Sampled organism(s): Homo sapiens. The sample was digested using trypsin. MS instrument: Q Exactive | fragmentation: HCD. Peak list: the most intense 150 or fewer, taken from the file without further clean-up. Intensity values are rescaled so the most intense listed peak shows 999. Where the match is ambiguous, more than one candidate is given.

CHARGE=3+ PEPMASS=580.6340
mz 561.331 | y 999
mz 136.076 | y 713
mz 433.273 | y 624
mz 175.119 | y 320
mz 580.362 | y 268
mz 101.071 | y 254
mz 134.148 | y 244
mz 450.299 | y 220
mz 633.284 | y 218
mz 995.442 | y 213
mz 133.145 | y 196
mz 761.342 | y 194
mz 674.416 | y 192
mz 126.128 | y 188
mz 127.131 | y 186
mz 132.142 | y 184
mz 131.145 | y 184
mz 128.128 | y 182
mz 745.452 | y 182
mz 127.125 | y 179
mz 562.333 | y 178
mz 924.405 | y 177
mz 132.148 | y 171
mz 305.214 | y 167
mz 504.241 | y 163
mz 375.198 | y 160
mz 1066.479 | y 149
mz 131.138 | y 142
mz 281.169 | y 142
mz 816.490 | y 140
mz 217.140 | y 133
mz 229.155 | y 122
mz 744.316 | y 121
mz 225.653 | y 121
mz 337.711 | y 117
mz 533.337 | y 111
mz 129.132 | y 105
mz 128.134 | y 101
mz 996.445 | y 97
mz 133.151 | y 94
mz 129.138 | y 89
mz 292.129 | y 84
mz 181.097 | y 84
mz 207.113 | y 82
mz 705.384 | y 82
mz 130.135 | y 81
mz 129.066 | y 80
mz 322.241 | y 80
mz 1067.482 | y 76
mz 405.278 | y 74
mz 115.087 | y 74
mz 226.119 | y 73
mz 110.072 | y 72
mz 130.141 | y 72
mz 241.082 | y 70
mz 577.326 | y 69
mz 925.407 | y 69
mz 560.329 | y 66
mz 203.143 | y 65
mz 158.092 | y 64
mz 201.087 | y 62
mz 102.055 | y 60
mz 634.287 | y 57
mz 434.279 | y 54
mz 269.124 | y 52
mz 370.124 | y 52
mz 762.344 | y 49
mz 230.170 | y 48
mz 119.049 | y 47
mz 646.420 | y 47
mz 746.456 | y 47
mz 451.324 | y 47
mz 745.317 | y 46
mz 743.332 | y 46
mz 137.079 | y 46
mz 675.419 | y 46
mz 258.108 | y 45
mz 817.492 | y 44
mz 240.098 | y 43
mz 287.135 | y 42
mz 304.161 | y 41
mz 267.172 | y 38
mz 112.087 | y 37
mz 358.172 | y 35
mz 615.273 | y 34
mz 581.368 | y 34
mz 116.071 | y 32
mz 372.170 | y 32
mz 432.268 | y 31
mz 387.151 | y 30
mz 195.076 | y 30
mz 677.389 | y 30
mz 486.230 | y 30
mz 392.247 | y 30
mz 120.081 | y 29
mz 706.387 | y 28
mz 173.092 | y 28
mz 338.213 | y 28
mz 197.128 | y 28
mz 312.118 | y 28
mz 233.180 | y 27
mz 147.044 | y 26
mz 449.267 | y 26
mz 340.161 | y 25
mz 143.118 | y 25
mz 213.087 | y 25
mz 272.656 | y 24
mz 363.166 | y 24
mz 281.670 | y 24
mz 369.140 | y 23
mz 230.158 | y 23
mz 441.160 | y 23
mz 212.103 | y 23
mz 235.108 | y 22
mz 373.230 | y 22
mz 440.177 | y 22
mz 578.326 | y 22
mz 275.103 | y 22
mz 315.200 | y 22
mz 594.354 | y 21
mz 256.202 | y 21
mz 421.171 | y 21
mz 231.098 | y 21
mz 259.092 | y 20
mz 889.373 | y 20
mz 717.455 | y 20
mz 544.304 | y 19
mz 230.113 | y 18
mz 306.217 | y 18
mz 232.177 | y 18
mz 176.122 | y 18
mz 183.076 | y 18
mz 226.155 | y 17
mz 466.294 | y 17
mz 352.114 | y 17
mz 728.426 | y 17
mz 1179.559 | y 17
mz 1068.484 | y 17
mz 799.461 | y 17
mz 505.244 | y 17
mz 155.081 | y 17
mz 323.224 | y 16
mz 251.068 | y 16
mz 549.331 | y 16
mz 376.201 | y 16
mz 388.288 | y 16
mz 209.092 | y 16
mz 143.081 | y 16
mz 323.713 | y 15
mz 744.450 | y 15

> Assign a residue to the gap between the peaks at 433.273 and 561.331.
The peaks are 128.058 apart, matching glutamine (Q) with residue mass 128.059.

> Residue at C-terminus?
That is arginine (R).

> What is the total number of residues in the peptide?
Residue count: 12.

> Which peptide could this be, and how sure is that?
1) (tmtpro)-QQLAAYQEEAER (0.99)

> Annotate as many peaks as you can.
561.33 → b2
136.08 → imm Y
433.27 → b1
175.12 → y1
101.07 → imm Q
134.15 → reporter ion
633.28 → y5
995.44 → y8
133.15 → reporter ion
761.34 → y6
674.42 → b3
126.13 → reporter ion
127.13 → reporter ion
132.14 → reporter ion
131.15 → reporter ion
128.13 → reporter ion
745.45 → b4
127.13 → reporter ion
562.33 → b2 iso1
924.41 → y7
132.15 → reporter ion
305.21 → tag ion
504.24 → y4
375.20 → y3
1066.48 → y9
131.14 → reporter ion
816.49 → b5
744.32 → y6-NH3
533.34 → a2
129.13 → reporter ion
128.13 → reporter ion
996.45 → y8 iso1
133.15 → reporter ion
129.14 → reporter ion
292.13 → int(YQ)
207.11 → int(AY-CO)
130.14 → reporter ion
1067.48 → y9 iso1
405.28 → a1
115.09 → int(AA-CO)
130.14 → reporter ion
241.08 → int(EE-H2O)
925.41 → y7 iso1
158.09 → y1-NH3
201.09 → int(EA)
102.06 → imm E
634.29 → y5 iso1
434.28 → b1 iso1
762.34 → y6 iso1
646.42 → a3
746.46 → b4 iso1
745.32 → y6-NH3 iso1
743.33 → y6-H2O
137.08 → imm Y iso1
675.42 → b3 iso1
258.11 → int(QE)
817.49 → b5 iso1
240.10 → int(QE-H2O)
287.14 → y2-NH3
304.16 → y2
112.09 → imm R-NH3
358.17 → y3-NH3
615.27 → y5-H2O
372.17 → y6-H2O++
387.15 → int(QEE)
486.23 → y4-H2O
173.09 → int(EA-CO)
363.17 → int(AYQ)
369.14 → int(QEE-H2O)
235.11 → int(AY)
421.17 → int(YQE)
231.10 → int(EE-CO)
259.09 → int(EE)
717.46 → a4
544.30 → b2-NH3
230.11 → int(QE-CO)
306.22 → tag ion iso1
176.12 → y1 iso1
183.08 → int(EA-H2O)
728.43 → b4-NH3
1179.56 → y10
1068.48 → y9 iso2
799.46 → b5-NH3
505.24 → y4 iso1
376.20 → y3 iso1
143.08 → int(AA)